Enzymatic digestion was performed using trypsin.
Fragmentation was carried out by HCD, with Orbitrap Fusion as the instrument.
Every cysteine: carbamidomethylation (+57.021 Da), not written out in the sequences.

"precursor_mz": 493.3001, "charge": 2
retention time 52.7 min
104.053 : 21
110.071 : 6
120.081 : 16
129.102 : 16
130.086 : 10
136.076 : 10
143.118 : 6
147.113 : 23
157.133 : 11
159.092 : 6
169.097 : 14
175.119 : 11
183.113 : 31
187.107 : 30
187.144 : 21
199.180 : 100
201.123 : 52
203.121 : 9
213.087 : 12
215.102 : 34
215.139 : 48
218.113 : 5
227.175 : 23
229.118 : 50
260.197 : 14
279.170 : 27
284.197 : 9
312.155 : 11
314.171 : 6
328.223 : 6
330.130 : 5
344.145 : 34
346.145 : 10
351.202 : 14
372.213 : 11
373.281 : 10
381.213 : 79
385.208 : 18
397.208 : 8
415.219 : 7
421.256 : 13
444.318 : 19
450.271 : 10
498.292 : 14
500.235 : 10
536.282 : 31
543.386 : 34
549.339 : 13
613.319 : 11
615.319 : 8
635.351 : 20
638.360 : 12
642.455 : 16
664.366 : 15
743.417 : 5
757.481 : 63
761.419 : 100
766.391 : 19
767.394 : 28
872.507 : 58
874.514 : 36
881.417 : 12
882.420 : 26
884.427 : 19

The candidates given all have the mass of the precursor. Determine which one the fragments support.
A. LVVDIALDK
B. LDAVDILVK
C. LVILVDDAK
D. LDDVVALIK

Answer: D

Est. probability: 0.99
Fragment matches: [(757.48, "y7+"), (872.51, "y8+"), (201.12, "a2+"), (229.12, "b2+"), (344.15, "b3+"), (543.39, "y5+"), (147.11, "y1+"), (444.32, "y4+"), (385.21, "int(DVVA)"), (129.10, "y1-H2O+"), (642.46, "y6+"), (260.20, "y2+"), (613.32, "b6+"), (130.09, "y1-NH3+"), (373.28, "y3+"), (284.20, "int(VAL)"), (314.17, "int(DVV)"), (330.13, "int(DDV)")]